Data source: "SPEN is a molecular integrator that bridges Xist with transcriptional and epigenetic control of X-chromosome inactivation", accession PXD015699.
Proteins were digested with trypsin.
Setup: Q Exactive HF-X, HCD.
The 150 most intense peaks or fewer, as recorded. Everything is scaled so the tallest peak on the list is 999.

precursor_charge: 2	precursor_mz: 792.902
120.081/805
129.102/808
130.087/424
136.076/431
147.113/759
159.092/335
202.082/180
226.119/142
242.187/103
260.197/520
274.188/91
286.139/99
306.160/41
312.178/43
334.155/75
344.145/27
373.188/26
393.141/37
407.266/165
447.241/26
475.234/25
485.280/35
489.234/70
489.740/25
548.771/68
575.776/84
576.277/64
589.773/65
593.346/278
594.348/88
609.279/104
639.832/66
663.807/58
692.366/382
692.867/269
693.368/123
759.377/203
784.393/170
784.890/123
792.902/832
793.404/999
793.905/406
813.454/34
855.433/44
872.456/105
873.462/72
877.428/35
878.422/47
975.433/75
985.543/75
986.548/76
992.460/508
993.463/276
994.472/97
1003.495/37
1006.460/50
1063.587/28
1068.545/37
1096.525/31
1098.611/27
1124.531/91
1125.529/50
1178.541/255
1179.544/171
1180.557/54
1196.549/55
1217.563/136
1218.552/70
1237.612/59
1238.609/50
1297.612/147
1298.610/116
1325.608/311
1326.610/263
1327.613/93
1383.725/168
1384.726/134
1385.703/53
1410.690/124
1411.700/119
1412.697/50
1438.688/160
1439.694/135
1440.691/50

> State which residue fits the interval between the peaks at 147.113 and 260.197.
Taking the difference yields 113.084, in agreement with leucine or isoleucine (L/I), residue mass 113.084.

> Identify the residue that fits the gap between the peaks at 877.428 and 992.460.
They sit 115.032 apart, and that matches aspartate (D) (residue mass 115.027).

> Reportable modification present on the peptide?
The answer is no.

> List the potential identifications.
  NSPQFRFDWFLK	0.99

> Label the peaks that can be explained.
immonium F 120.081, y1-H2O 129.102, y1-NH3 130.087, y1 147.113, immonium W 159.092, b2 202.082, internal-PQ 226.119, y2-H2O 242.187, y2 260.197, internal-WF-CO 306.160, internal-WF 334.155, internal-PQF 373.188, y3 407.266, internal-WFL 447.241, b9 2+ 589.773, y4 593.346, y4 iso1 594.348, y10 2+ 692.366, y10 2+ iso1 692.867, y10 2+ iso2 693.368, precursor-NH3 2+ 784.393, precursor-NH3 2+ iso1 784.890, precursor 2+ 792.902, precursor 2+ iso1 793.404, precursor 2+ iso2 793.905, y6 855.433, b7 877.428, b8-NH3 975.433, b8 992.460, b8 iso1 993.463, b8 iso2 994.472, b9 1178.541, b9 iso1 1179.544, b9 iso2 1180.557, a10 1297.612, a10 iso1 1298.610, b10 1325.608, b10 iso1 1326.610, b10 iso2 1327.613, y10 1383.725, y10 iso1 1384.726, a11 1410.690, a11 iso1 1411.700, a11 iso2 1412.697, b11 1438.688, b11 iso1 1439.694, b11 iso2 1440.691

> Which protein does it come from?
SWI/SNF-related matrix-associated actin-dependent regulator of chromatin subfamily A member 5 (Smarca5, Q91ZW3), residues 978 to 989.

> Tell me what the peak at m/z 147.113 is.
Peak m/z 147.113 -> y1: the last residue (K), charge 1+.